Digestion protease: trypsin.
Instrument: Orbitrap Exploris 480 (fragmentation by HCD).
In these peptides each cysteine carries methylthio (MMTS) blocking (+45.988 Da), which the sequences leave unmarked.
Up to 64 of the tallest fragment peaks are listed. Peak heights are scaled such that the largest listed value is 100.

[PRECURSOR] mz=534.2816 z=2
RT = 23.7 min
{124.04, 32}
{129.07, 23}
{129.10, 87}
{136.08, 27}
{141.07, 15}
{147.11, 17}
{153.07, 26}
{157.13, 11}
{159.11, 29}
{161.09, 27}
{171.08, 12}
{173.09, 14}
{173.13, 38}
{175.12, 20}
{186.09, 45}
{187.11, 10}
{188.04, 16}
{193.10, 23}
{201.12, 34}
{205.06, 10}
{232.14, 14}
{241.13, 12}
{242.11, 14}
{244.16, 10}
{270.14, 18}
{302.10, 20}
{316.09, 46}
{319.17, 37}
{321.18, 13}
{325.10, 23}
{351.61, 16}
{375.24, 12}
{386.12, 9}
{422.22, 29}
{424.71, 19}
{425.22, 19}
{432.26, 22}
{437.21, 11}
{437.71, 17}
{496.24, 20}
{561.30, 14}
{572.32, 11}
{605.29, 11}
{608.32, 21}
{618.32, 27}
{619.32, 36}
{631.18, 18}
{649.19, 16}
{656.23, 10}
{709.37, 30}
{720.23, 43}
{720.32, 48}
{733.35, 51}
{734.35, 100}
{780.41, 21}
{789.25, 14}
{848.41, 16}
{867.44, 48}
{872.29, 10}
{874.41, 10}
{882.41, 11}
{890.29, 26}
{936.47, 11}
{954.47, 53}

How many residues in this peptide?
11 residues long.

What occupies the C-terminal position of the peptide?
K (lysine).

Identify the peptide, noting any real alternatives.
ISSATSVTSSK, 0.99

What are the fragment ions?
129.10,y1-18
954.47,y10
867.44,y9
173.13,a2
201.12,b2
709.37,y7
422.22,y4
608.32,y6
780.41,y8
425.22,y9-18^2+
270.14,b3-18
147.11,y1
321.18,y3
936.47,y10-18

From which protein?
Nuclear pore complex protein Nup214 phenylalanine-glycine (FG) domain-containing protein (AXG93_3242s1530, A0A176WH17), residues 452 to 462; number of other genes with the same peptide: 1.

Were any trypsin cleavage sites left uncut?
None present.

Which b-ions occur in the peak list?
b2.